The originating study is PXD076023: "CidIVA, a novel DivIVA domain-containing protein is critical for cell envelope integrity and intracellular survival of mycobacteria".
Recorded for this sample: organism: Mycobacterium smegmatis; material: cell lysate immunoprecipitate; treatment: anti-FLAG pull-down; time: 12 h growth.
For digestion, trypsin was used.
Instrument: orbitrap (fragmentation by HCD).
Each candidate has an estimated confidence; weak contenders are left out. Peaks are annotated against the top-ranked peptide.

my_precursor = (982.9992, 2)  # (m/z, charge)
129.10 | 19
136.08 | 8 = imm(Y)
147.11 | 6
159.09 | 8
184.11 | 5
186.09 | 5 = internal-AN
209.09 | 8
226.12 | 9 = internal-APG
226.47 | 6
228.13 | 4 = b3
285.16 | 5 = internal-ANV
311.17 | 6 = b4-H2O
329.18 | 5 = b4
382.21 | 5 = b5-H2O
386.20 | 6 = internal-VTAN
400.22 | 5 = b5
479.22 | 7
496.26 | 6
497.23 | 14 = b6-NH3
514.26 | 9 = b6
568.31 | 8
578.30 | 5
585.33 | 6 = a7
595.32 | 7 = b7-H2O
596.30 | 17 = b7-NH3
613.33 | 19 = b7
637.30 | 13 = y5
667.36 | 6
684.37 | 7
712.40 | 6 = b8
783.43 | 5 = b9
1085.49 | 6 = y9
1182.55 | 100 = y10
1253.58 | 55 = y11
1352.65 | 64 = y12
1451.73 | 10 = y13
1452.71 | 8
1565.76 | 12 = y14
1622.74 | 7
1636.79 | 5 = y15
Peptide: AGVTANVVAPGYIDTEMTR - 0.90
Mods: none
Chemical formula: C84H137N23O29S
Theoretical neutral mass: 1963.9673 Da
Error: +8.4 ppm
Intensity explained: 80%